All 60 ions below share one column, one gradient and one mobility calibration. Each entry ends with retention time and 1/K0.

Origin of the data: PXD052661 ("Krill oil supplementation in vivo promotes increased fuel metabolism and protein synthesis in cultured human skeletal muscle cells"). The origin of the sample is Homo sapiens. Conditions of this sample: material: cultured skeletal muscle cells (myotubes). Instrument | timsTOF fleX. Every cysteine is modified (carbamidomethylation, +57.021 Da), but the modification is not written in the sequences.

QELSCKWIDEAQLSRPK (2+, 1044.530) RT 37.2 min; 1/K0 = 1.081
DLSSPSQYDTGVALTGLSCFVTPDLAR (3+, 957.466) RT 56.1 min; 1/K0 = 1.052
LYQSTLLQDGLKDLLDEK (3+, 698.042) RT 49.7 min; 1/K0 = 0.891
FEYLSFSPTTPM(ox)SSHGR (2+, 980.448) RT 39.6 min; 1/K0 = 1.087
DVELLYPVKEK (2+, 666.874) RT 26.4 min; 1/K0 = 0.916
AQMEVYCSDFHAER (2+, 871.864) RT 18.7 min; 1/K0 = 0.998
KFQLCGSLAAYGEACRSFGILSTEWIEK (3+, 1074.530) RT 51.7 min; 1/K0 = 1.106
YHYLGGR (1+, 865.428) RT 8.3 min; 1/K0 = 1.200
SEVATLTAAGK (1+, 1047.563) RT 14.1 min; 1/K0 = 1.277
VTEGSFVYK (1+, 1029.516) RT 16.3 min; 1/K0 = 1.273
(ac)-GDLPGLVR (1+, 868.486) RT 33.2 min; 1/K0 = 1.232
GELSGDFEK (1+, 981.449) RT 14.1 min; 1/K0 = 1.268
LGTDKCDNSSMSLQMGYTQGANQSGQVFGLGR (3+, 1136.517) RT 34.4 min; 1/K0 = 0.979
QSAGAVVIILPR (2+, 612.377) RT 32.8 min; 1/K0 = 0.891
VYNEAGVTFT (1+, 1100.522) RT 26.5 min; 1/K0 = 1.274
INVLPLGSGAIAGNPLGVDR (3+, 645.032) RT 45.8 min; 1/K0 = 0.898
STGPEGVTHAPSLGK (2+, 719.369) RT 13.7 min; 1/K0 = 0.912
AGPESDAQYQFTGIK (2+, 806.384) RT 24.0 min; 1/K0 = 0.941
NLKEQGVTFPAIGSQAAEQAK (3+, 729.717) RT 26.1 min; 1/K0 = 0.944
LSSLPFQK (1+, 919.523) RT 22.5 min; 1/K0 = 1.257
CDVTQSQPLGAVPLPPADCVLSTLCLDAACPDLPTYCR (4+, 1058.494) RT 58.9 min; 1/K0 = 0.920
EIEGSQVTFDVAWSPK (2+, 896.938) RT 37.2 min; 1/K0 = 1.028
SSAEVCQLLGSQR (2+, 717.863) RT 23.5 min; 1/K0 = 0.905
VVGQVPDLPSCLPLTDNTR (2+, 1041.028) RT 39.9 min; 1/K0 = 1.072
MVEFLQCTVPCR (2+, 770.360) RT 31.5 min; 1/K0 = 0.924
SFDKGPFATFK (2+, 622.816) RT 24.1 min; 1/K0 = 0.867
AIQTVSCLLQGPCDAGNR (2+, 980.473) RT 31.3 min; 1/K0 = 1.031
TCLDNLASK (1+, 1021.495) RT 14.5 min; 1/K0 = 1.272
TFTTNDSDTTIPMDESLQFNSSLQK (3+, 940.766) RT 38.8 min; 1/K0 = 0.933
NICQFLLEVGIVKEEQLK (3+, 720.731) RT 49.4 min; 1/K0 = 0.899
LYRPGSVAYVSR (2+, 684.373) RT 15.9 min; 1/K0 = 0.894
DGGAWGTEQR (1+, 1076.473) RT 10.7 min; 1/K0 = 1.271
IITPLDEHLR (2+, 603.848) RT 23.5 min; 1/K0 = 0.862
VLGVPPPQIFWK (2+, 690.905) RT 44.6 min; 1/K0 = 0.857
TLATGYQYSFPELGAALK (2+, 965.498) RT 43.7 min; 1/K0 = 1.058
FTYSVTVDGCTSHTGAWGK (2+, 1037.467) RT 24.8 min; 1/K0 = 1.164
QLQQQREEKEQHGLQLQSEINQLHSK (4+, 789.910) RT 17.7 min; 1/K0 = 0.891
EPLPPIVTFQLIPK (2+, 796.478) RT 53.8 min; 1/K0 = 0.965
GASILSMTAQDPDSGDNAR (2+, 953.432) RT 29.6 min; 1/K0 = 1.014
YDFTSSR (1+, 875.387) RT 12.3 min; 1/K0 = 1.238
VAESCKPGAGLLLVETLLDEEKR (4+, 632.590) RT 46.1 min; 1/K0 = 0.860
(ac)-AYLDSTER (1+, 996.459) RT 17.1 min; 1/K0 = 1.275
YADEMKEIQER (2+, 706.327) RT 13.8 min; 1/K0 = 0.920
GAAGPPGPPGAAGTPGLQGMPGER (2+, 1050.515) RT 26.4 min; 1/K0 = 1.045
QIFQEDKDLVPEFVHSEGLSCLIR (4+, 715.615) RT 45.5 min; 1/K0 = 0.858
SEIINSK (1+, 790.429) RT 8.2 min; 1/K0 = 1.171
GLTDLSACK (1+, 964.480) RT 16.2 min; 1/K0 = 1.273
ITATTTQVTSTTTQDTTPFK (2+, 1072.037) RT 23.8 min; 1/K0 = 1.124
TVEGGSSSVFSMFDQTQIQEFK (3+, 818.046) RT 47.9 min; 1/K0 = 0.896
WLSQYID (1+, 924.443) RT 34.4 min; 1/K0 = 1.257
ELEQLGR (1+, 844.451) RT 12.3 min; 1/K0 = 1.196
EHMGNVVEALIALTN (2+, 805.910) RT 55.5 min; 1/K0 = 0.954
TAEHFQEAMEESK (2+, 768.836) RT 11.9 min; 1/K0 = 0.918
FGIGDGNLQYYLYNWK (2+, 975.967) RT 50.3 min; 1/K0 = 1.040
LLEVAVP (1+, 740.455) RT 24.1 min; 1/K0 = 1.136
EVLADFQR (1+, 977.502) RT 20.3 min; 1/K0 = 1.267
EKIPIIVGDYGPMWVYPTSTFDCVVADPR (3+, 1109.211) RT 54.7 min; 1/K0 = 0.983
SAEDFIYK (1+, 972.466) RT 19.1 min; 1/K0 = 1.271
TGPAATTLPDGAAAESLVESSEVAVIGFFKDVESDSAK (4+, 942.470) RT 65.0 min; 1/K0 = 1.029
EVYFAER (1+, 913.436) RT 15.6 min; 1/K0 = 1.242